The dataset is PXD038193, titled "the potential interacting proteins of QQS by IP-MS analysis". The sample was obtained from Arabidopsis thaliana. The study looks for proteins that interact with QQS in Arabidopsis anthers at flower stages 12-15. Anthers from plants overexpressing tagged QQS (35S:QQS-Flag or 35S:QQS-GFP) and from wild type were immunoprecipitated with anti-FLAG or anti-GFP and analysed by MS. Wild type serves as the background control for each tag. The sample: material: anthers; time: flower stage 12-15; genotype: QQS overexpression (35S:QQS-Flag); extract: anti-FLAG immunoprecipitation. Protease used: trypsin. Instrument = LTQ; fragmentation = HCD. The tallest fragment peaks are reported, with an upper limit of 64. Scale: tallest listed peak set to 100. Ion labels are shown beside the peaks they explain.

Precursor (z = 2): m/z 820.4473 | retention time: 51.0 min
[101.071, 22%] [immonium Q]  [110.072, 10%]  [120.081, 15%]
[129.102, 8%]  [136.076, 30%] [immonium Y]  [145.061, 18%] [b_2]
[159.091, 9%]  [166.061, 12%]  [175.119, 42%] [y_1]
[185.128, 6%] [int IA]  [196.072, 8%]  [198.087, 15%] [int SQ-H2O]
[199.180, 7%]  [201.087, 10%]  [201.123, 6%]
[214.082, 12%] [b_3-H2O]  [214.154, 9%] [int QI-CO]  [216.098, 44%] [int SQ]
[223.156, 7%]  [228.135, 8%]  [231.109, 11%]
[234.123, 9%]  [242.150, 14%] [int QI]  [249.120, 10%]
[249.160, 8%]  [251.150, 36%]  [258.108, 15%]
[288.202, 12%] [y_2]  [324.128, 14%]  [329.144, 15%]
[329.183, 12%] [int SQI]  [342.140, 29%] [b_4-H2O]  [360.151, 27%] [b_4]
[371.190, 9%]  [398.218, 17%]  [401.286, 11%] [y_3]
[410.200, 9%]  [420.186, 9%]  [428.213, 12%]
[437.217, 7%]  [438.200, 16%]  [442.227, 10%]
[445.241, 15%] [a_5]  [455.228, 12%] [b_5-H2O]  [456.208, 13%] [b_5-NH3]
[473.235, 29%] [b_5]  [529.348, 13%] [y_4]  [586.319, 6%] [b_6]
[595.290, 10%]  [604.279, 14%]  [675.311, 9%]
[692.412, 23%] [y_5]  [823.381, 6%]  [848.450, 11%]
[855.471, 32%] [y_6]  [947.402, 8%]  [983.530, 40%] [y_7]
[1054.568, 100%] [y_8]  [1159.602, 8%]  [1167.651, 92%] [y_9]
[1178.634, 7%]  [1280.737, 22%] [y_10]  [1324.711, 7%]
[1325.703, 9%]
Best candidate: GSSQIIAQYYQLIR 99%
Modifications: none; Formula: C74H118N20O22; Mass error: +4.3 ppm; Cleavages seen: 11 of 13; Measured neutral mass: 1638.880 Da